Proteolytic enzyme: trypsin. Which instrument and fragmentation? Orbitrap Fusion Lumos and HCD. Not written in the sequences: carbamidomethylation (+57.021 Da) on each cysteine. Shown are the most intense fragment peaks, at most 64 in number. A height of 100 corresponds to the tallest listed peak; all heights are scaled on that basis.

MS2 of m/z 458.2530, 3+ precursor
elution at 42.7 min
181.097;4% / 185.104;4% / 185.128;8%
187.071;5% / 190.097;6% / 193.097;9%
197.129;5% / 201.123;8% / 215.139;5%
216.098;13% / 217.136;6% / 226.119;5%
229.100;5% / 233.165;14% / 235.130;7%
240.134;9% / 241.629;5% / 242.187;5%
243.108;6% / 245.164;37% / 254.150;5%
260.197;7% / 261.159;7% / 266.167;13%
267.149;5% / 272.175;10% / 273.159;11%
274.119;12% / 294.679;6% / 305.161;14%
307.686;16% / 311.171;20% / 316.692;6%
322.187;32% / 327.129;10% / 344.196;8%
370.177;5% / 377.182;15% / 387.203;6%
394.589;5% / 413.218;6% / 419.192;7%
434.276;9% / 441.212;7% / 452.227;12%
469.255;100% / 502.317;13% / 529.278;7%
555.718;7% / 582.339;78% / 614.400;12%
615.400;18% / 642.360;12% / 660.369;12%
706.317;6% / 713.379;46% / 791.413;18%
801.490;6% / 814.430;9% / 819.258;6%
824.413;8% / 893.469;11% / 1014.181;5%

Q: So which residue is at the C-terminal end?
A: R, arginine.

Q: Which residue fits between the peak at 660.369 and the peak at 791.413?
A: They sit 131.044 apart, and that matches methionine (M) (residue mass 131.040).

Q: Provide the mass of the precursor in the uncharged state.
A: A neutral mass of 1371.737 Da follows from (m/z − 1.00728) × 3.

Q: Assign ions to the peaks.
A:
322.187,y(2) +FR
469.255,y(3) +F
235.130,y(3)²⁺
582.339,y(4) +L
713.379,y(5) +M
814.430,y(6) +T
242.187,b(2) +IK
660.369,b(6)
791.413,b(7) +M
305.161,y(2)-NH3
452.227,y(3)-NH3
893.469,y(7)-H2O
642.360,b(6)-H2O
387.203,b(7)-H2O²⁺
233.165,int LF-CO
261.159,int LF
419.192,int GYPT

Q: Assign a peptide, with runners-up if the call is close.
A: IKGYPTMLFFR
Assignment confidence: 0.99

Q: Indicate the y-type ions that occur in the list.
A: y2, y3, y4, y5 and y6.

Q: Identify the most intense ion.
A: Ion: y(3). m/z: 469.255. Corresponds to the last 3 residues (FFR), charge 1+.

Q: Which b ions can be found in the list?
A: b2, b6 and b7.